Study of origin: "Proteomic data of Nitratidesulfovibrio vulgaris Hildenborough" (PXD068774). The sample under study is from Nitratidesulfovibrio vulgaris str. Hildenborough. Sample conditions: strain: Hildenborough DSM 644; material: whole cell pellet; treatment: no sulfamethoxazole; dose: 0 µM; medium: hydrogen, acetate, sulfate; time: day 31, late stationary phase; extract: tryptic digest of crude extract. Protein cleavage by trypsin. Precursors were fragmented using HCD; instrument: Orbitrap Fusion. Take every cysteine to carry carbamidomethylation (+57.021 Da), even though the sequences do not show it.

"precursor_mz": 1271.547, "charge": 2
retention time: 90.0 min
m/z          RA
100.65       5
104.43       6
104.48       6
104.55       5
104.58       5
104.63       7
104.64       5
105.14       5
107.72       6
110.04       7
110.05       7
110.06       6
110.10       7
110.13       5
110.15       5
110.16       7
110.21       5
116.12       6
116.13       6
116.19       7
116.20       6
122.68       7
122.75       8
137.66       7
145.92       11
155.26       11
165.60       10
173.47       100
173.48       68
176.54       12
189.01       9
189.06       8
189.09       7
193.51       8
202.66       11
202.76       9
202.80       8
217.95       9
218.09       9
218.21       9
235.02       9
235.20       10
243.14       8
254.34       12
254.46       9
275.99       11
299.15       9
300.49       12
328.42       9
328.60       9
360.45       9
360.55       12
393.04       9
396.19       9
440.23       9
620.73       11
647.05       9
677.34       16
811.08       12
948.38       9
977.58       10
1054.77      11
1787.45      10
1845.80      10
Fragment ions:
m/z 677.34: y6
m/z 1845.80: y17
m/z 243.14: b2
Sequences that fit:
  ELFSGYGYLGDDTCATDGLCATR | 0.60